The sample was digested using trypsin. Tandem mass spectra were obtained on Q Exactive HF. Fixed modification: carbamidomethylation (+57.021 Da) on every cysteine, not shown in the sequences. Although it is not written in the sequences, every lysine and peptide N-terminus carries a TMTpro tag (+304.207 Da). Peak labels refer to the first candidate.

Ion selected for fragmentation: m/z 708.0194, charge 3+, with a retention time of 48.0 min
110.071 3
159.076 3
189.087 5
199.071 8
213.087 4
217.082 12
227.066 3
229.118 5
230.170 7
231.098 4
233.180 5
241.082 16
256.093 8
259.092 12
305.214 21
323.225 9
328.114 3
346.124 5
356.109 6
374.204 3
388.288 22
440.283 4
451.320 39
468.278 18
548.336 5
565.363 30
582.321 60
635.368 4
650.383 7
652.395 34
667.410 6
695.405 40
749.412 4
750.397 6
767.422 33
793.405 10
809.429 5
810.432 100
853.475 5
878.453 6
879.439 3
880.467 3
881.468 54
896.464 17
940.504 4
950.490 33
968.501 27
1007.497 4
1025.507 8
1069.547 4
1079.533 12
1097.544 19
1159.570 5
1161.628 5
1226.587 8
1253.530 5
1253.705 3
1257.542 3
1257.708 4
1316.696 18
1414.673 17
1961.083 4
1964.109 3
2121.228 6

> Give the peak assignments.
y1: 451.32
y2: 565.36
y3: 652.40
y4: 767.42
y5: 896.46
y6: 1025.51
b1: 468.28
b2: 582.32
b3: 695.41
b4: 810.43
b5: 881.47
b6: 968.50
b7: 1097.54
b8: 1226.59
y2-NH3: 548.34
y3-NH3: 635.37
y4-H2O: 749.41
y4-NH3: 750.40
y5-H2O: 878.45
y5-NH3: 879.44
y6-H2O: 1007.50
b4-NH3: 793.41
b6-H2O: 950.49
b7-H2O: 1079.53
a1: 440.28
a3: 667.41
a5: 853.48
a6: 940.50
a7: 1069.55
internal AS: 159.08
internal SE-CO: 189.09
internal SE-H2O: 199.07
internal SE: 217.08
internal LD: 229.12
internal EE-CO: 231.10
internal EE-H2O: 241.08
internal EE: 259.09
internal SEE-H2O: 328.11
internal SEE: 346.12
whole tag: 305.21

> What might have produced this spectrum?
{"YNLDASEEEDSNK": "confident"}

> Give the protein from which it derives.
Zinc finger Ran-binding domain-containing protein 2 (Zranb2, O35986), residues 183 to 195; number of other genes with the same peptide: 1.